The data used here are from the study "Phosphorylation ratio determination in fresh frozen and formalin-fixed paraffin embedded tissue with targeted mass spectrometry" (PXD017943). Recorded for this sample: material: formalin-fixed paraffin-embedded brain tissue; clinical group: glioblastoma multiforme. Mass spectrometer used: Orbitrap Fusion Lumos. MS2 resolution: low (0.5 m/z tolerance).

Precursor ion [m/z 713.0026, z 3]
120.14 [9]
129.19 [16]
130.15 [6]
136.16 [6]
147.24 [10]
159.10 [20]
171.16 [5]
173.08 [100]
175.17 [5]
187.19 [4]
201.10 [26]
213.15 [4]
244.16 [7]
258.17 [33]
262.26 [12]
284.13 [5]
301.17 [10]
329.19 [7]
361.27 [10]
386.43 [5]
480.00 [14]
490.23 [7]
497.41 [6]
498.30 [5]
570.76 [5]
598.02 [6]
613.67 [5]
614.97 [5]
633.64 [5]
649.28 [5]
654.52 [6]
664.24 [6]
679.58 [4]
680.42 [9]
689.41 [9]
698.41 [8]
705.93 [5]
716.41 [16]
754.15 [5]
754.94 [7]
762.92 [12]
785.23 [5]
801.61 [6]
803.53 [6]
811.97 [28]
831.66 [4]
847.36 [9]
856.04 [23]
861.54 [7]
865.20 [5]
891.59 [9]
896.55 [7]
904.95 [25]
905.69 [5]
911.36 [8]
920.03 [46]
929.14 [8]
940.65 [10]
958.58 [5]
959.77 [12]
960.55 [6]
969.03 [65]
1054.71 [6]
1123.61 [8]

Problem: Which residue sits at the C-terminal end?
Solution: K, that is, lysine.

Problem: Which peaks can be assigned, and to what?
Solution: 147.24 y1; 262.26 y2; 361.27 y3; 490.23 y4; 716.41 y6; 754.94 y12^2+; 811.97 y13^2+; 904.95 y14^2+; 940.65 y15^2+; 969.03 y16^2+; 201.10 b2; 258.17 b3; 329.19 b4; 129.19 y1-H2O; 244.16 y2-H2O; 649.28 y11-H3PO4^2+; 689.41 y11-H2O^2+; 705.93 y12-H3PO4^2+; 762.92 y13-H3PO4^2+; 856.04 y14-H3PO4^2+; 891.59 y15-H3PO4^2+; 920.03 y16-H3PO4^2+; 173.08 a2; 301.17 a4 or y5-H2O^2+; 698.41 y11^2+ or y6-H2O; 680.42 p-H3PO4^3+; 159.10 imm W

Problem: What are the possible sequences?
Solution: SLGAWNLENLRS[Phospho]PEEVDK [0.99]